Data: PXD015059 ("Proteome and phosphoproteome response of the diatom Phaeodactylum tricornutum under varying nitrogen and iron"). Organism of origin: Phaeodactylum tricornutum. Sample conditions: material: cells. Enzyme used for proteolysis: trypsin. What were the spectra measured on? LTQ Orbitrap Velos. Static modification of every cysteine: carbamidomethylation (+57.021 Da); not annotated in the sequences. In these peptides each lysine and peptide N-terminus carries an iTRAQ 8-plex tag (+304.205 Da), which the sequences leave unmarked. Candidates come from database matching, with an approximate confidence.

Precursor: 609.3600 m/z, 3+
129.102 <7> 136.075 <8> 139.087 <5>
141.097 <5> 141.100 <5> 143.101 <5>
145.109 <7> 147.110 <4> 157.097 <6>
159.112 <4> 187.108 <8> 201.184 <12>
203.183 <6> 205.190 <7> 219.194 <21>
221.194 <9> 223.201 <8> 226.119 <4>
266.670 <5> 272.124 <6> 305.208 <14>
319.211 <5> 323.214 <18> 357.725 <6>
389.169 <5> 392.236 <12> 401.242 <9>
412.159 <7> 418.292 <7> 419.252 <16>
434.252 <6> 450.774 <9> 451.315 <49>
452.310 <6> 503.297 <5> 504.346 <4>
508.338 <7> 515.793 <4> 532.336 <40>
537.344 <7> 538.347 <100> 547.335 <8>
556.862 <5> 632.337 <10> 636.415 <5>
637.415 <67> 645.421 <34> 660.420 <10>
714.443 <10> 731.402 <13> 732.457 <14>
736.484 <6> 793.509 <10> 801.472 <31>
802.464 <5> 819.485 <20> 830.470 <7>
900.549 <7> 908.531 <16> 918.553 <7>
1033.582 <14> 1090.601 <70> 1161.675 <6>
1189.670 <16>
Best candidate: NLLSSVDGVVSK
Reliability: fairly high
Precursor mass error: -10.3 ppm | Backbone bonds with an ion: 11 of 11 | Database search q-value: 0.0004 | Protein: U3 small nucleolar RNA-associated protein 22 (PTTT1_LOCUS17664, A0A8J9SU26) | Stretches of unproven order: none
Peak assignments: y(2) (538.347), b(8) (1090.601), y(3) (637.415), y(1) (451.315), b(2) (532.336), b(3) (645.421), b(5)-H2O (801.472), b(5) (819.485), b(9) (1189.670), b(1) (419.252), y(6) (908.531), b(7) (1033.582), b(4) (732.457), b(4)-H2O (714.443), y(5) (793.509), internal SV (187.108), b(6) (918.553), internal GV-CO (129.102), b(6)-H2O (900.549), internal VDG (272.124), internal GV (157.097), y(4) (736.484), a(9) (1161.675), b(5)-NH3 (802.464), y(3)^2 (319.211), internal SV-CO (159.112), a(2) (504.346)